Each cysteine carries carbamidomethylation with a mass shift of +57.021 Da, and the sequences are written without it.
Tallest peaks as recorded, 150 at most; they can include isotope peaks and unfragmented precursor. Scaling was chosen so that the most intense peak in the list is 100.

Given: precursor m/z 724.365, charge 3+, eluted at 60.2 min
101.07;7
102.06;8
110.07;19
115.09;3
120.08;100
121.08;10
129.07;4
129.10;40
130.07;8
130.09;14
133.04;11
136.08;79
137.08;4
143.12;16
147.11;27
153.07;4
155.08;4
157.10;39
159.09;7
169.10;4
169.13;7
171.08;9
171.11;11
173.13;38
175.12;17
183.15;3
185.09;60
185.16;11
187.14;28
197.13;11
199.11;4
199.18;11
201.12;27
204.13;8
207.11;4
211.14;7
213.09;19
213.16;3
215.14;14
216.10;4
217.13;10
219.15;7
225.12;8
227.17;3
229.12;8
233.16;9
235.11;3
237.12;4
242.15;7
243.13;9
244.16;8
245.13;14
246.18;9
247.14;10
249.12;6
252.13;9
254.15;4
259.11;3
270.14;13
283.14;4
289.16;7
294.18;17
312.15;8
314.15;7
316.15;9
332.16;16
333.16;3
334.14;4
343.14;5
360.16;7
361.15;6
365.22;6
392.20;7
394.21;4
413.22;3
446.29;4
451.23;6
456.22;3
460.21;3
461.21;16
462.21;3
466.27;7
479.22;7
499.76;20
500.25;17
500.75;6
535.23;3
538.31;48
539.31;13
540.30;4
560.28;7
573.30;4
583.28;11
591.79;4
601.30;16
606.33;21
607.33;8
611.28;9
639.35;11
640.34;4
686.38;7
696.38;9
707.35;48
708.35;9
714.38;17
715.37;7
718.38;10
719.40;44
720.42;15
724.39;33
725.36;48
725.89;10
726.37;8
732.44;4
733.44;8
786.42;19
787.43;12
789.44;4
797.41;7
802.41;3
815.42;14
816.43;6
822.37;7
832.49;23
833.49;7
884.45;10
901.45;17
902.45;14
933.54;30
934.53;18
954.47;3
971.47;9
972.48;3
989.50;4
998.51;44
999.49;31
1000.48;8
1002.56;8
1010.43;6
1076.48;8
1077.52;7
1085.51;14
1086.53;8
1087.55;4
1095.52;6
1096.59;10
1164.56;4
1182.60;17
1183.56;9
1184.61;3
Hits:
* SPFPATITSSPSPDFTPFFK	confident
Elemental formula: C104H147N21O30
Bond coverage: 15 of 19
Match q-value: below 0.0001
Protein: GCN5-related N-acetyltransferase 8 (GNAT8, Q9ZV06)
Protein positions: 92-111
Organism: Arabidopsis thaliana
Annotated peaks: 120.08: imm(F), 121.08: imm(F) M+1, 129.10: y1-H2O, 130.09: y1-NH3, 147.11: y1, 157.10: a2, 185.09: b2, 270.14: int PAT, 294.18: y2, 314.15: b3-H2O, 332.16: b3, 333.16: b3 M+1, 360.16: int PDF, 392.20: int PFF, 451.23: y7 2+, 499.76: y8 2+, 500.25: b5, 538.31: y4, 539.31: y4 M+1, 583.28: b6-H2O, 591.79: y10 2+, 601.30: b6, 639.35: y5, 696.38: b7-H2O, 714.38: b7, 786.42: y6, 787.43: y6 M+1, 797.41: b8-H2O, 815.42: b8, 884.45: b9-H2O, 901.45: y7, 902.45: y7 M+1, 971.47: b10-H2O, 972.48: b10-H2O M+1, 989.50: b10, 998.51: y8, 1085.51: y9, 1086.53: b11, 1164.56: y10-H2O, 1182.60: y10

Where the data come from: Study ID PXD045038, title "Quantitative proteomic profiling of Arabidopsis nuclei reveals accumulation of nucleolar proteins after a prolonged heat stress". Species: Arabidopsis thaliana. The sample: strain: Col-0; material: seedling nuclei; time: 15-day-old seedlings; medium: MS medium with 1% sucrose; extract: nuclear protein extract. enzyme=trypsin. MS/MS acquired on Q Exactive Plus.